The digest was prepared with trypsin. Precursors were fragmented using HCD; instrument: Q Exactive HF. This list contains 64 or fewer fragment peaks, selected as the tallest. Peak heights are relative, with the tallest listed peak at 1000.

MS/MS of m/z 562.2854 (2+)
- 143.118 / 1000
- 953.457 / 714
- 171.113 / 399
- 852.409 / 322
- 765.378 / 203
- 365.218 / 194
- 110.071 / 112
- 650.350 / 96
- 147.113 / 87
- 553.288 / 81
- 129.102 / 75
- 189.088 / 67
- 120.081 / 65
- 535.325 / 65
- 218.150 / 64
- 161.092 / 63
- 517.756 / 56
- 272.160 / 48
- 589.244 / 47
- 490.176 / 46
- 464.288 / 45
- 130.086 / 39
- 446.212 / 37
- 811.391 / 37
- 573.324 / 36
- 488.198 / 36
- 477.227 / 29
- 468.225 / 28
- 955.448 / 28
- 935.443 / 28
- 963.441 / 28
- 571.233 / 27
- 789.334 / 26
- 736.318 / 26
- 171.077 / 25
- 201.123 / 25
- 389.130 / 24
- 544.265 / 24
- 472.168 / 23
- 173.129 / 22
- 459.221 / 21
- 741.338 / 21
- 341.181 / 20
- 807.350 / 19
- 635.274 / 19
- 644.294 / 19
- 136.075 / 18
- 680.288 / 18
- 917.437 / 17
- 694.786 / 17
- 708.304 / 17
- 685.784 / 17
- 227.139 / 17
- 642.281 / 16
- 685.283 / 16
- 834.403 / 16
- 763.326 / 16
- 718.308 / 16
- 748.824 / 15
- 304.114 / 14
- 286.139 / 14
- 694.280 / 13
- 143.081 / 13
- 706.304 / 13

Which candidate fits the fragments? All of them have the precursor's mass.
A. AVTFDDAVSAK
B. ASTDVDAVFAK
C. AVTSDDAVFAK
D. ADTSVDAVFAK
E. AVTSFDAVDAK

C, i.e. AVTSDDAVFAK.

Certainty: very high
Explained peaks:
120.08  Imm-F
129.10  y1-H2O
130.09  y1-NH3
143.12  a2
147.11  y1
161.09  int(TS-CO)
171.08  int(TS-H2O)
171.11  b2
189.09  int(TS)
201.12  y2-NH3
218.15  y2
272.16  b3
286.14  int(DAV)
304.11  int(TSD)
341.18  b4-H2O
365.22  y3
389.13  int(SDDA)
464.29  y4
468.23  y9-H2O++
477.23  y9++
517.76  y10-H2O++
535.33  y5
571.23  b6-H2O
589.24  b6
650.35  y6
741.34  b8-H2O
765.38  y7
834.40  y8-H2O
852.41  y8
935.44  y9-H2O
953.46  y9